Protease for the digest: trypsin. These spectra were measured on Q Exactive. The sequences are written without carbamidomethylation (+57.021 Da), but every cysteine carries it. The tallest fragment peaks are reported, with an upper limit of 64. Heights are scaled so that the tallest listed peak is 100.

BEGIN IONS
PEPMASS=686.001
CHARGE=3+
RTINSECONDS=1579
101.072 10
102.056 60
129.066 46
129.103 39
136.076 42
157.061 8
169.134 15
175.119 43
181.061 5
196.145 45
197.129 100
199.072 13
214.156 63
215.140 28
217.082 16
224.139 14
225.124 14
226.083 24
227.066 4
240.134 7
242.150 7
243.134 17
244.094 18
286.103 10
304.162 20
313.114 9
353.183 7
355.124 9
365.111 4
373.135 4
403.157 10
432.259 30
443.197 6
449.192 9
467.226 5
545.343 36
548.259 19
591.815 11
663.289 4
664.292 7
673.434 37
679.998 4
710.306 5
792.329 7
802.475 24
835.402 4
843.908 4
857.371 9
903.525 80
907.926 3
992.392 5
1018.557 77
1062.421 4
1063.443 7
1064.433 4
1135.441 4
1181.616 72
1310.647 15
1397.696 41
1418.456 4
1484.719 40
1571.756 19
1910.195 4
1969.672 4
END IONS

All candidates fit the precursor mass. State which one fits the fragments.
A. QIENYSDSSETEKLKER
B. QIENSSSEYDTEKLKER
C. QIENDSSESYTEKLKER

Answer: B (QIENSSSEYDTEKLKER).

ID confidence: very high, 99%
What each peak is: 101.072 -> a1 | 102.056 -> imm. E | 136.076 -> imm. Y | 175.119 -> y1 | 199.072 -> internal SE-H2O | 214.156 -> a2 | 215.140 -> internal IE-CO | 217.082 -> internal SE | 224.139 -> b2-H2O | 225.124 -> b2-NH3 | 226.083 -> internal EN-H2O | 242.150 -> b2 | 243.134 -> internal IE | 244.094 -> internal EN | 304.162 -> y2 | 353.183 -> b3-H2O | 432.259 -> y3 | 467.226 -> b4-H2O | 545.343 -> y4 | 673.434 -> y5 | 679.998 -> precursor-H2O^3+ | 802.475 -> y6 | 857.371 -> b8-H2O | 903.525 -> y7 | 907.926 -> y15^2+ | 1018.557 -> y8 | 1135.441 -> b10-H2O | 1181.616 -> y9 | 1310.647 -> y10 | 1397.696 -> y11 | 1484.719 -> y12 | 1571.756 -> y13